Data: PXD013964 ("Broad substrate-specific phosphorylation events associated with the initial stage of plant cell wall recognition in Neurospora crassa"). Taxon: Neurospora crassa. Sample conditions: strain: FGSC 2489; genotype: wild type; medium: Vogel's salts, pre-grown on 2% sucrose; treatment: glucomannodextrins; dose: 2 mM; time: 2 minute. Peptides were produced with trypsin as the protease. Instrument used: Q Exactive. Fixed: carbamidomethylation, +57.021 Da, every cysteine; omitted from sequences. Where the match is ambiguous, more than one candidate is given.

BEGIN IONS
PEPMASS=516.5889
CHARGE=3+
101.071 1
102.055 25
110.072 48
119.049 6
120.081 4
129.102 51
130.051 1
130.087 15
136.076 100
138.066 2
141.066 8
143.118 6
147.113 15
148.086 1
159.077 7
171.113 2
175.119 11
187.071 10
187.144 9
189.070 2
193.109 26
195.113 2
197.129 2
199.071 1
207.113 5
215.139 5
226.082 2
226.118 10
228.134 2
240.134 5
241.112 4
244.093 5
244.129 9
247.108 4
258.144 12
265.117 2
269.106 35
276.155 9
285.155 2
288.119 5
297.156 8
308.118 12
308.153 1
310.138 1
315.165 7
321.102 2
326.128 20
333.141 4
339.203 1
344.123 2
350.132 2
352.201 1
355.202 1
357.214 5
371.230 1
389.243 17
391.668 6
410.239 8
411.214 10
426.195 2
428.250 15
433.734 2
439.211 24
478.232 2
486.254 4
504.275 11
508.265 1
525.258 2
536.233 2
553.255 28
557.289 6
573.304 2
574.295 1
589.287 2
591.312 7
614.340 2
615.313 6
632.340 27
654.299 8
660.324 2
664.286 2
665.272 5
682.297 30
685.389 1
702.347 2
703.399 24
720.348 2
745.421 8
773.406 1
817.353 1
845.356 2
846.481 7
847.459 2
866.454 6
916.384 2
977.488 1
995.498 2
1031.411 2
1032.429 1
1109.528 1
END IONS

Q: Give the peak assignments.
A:
102.055: Imm-E
110.072: Imm-H
129.102: y1-H2O+
130.087: y1-NH3+
136.076: Imm-Y
143.118: int. GL-CO
147.113: y1+
159.077: int. AD-CO
171.113: int. GL
187.071: int. AD
189.070: int. MG
226.082: int. NE-H2O
228.134: int. LN
241.112: a2+
244.093: int. NE
244.129: int. DK
258.144: y2-H2O+
269.106: b2+
276.155: y2+
285.155: int. GLN
308.118: b3-H2O+
315.165: int. ADK
326.128: b3+
333.141: b6-NH3++
350.132: int. YAD
352.201: y6++
357.214: int. DKI
371.230: y3-H2O+
389.243: y3+
411.214: a4+
428.250: int. ADKI
433.734: y7++
439.211: b4+
478.232: int. YADK
486.254: int. DKIE
525.258: a5+
536.233: b5-NH3+
553.255: b5+
614.340: y5-H2O+
654.299: a6+
664.286: b6-H2O+
665.272: b6-NH3+
682.297: b6+
685.389: y6-H2O+
703.399: y6+
845.356: b7+
866.454: y7+
916.384: b8+
977.488: y8-H2O+
995.498: y8+
1031.411: b9+
1109.528: y9+

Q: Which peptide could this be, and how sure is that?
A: HMGLNEYADKIEK
ID confidence: 99%
Also possible: -

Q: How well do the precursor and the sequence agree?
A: Using the theoretical m/z of 516.5889, one obtains an error of -0.1 ppm.

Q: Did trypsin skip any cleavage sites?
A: 1 missed: after K10.

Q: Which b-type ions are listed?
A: b2, b3, b4, b5, b6, b7, b8 and b9.

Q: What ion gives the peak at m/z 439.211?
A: The peak at m/z 439.211 is b4+: the first 4 residues (HMGL), charge 1+.